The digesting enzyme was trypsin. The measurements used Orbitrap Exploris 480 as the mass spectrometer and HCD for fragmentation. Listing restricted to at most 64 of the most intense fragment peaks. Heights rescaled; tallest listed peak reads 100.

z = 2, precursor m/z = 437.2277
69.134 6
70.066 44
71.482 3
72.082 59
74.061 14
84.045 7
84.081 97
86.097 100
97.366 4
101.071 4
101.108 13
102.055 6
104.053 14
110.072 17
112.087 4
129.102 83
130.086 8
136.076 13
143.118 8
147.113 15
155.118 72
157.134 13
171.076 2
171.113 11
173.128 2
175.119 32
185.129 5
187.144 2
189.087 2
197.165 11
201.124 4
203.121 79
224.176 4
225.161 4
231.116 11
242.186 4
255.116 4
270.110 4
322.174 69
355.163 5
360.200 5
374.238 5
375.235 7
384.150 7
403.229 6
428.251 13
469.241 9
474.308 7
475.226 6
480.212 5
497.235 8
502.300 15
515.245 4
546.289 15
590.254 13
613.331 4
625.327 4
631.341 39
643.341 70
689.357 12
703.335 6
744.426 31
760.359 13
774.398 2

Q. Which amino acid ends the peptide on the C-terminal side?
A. R, arginine.

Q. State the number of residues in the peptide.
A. 8 amino acid residues.

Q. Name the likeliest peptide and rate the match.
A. LGLDDNAR (confidence 0.90)

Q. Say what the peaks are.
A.
- 86.097: imm. L/I
- 175.119: y1
- 590.254: y5
- 760.359: y7
- 171.113: b2
- 143.118: a2
- 703.335: y6
- 475.226: y4
- 360.200: y3
- 112.087: imm. R-17
Likely also present: KLEVIDR (2+, m/z 436.76): b2 242.186, y3 403.229, y4 502.300, y5 631.341, y6 744.426